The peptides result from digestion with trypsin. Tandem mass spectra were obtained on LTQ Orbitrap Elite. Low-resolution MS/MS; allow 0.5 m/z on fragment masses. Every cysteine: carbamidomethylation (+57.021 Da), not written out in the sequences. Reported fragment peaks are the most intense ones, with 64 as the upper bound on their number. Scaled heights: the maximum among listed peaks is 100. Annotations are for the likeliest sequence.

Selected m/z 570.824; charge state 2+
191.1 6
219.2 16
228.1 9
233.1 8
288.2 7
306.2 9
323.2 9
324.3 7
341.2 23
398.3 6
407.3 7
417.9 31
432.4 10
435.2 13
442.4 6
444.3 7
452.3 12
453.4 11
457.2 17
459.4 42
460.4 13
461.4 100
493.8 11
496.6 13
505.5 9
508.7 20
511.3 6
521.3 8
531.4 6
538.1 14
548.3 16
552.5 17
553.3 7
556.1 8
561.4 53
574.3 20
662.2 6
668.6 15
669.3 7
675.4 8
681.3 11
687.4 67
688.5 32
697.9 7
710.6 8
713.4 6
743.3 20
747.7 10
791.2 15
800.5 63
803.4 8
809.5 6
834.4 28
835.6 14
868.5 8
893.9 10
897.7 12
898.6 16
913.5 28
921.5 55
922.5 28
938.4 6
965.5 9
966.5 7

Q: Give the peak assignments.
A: 288.2 = y2 | 531.4 = y5 | 743.3 = y7 | 800.5 = y8 | 913.5 = y9 | 457.2 = y9^2+ | 228.1 = b2 | 341.2 = b3 | 398.3 = b4 | 681.3 = b7 | 442.4 = y4-18 | 323.2 = b3-18 | 938.4 = a10 | 561.4 = precursor-18^2+

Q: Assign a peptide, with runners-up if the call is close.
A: NLIGPDAATIR (0.99)